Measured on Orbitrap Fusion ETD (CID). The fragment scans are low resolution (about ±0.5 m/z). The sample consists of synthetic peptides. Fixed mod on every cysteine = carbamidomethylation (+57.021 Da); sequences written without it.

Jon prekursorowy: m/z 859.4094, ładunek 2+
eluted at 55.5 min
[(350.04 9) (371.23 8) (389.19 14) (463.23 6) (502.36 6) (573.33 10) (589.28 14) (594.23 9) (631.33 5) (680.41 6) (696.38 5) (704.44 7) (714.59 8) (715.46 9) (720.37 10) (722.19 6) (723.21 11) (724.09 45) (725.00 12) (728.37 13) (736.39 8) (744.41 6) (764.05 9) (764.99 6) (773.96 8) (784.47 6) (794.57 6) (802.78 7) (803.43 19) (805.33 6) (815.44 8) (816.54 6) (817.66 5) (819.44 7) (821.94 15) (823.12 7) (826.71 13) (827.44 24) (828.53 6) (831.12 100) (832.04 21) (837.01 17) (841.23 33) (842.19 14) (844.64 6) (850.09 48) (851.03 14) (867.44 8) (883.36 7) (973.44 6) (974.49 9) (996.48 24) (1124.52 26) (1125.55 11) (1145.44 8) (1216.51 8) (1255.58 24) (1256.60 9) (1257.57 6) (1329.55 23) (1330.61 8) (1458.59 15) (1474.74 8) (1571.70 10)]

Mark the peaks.
mz,ion
850.09,parent-H2O++
1124.52,y9
996.48,y8
1255.58,y10
1329.55,b11
1458.59,b12
389.19,y3
1125.55,y9 iso1
1571.70,b13
720.37,y6
573.33,y5
1256.60,y10 iso1
594.23,b5
350.04,b3
867.44,y7
1145.44,b9
1216.51,b10
371.23,y3-H2O
1330.61,b11 iso1
502.36,y4
463.23,b4
722.19,b6

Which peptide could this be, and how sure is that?
1. AYDIMQEFM(ox)ALELK [99%]

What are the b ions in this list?
b3, b4, b5, b6, b9, b10, b11, b12 and b13.